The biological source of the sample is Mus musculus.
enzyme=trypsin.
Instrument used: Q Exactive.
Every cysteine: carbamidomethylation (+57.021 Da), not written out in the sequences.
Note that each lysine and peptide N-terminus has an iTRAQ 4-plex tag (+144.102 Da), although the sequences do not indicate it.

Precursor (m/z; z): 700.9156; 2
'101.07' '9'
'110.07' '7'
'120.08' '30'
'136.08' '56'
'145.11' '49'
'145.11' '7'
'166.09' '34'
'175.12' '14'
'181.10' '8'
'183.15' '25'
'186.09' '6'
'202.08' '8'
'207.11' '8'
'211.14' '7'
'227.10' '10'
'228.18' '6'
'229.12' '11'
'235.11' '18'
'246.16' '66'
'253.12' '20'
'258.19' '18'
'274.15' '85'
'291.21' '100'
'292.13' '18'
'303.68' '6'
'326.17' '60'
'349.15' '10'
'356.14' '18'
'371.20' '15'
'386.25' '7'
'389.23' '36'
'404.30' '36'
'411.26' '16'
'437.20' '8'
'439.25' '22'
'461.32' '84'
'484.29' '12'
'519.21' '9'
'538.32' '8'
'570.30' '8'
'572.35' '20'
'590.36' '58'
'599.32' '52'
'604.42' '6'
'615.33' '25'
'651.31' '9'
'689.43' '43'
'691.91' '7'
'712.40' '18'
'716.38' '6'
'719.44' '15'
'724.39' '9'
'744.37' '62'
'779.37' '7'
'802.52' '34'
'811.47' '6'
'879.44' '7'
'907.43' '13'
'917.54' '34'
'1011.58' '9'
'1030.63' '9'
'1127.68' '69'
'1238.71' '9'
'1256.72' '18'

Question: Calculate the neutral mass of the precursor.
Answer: M = (m/z − 1.00728) × 2 = 1399.817 Da.

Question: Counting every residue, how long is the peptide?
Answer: It contains 10 residues.

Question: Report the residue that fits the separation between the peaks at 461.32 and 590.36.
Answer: gap=129.04; residue=glutamate (E); residue mass=129.04

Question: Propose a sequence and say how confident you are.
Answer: {"EPIDIVEGIK": 0.99}

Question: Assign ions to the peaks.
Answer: 145.11 (tag ion) | 183.15 (internal PI-CO) | 211.14 (internal PI) | 229.12 (internal ID) | 246.16 (a1) | 274.15 (b1) | 291.21 (y1) | 326.17 (internal PID) | 371.20 (b2) | 404.30 (y2) | 439.25 (internal PIDI) | 461.32 (y3) | 484.29 (b3) | 538.32 (internal PIDIV) | 572.35 (y4-H2O) | 590.36 (y4) | 599.32 (b4) | 689.43 (y5) | 691.91 (precursor-H2O 2+) | 712.40 (b5) | 802.52 (y6) | 811.47 (b6) | 917.54 (y7) | 1030.63 (y8) | 1127.68 (y9)

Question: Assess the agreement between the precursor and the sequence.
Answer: Calculated m/z: 700.9156; error: 0.0 ppm.

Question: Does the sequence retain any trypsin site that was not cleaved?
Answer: The peptide contains none.

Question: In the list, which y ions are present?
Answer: y1, y2, y3, y4, y5, y6, y7, y8 and y9.

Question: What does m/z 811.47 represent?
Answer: The peak at m/z 811.47 is assigned to b6, which represents the first 6 residues (EPIDIV), charge 1+.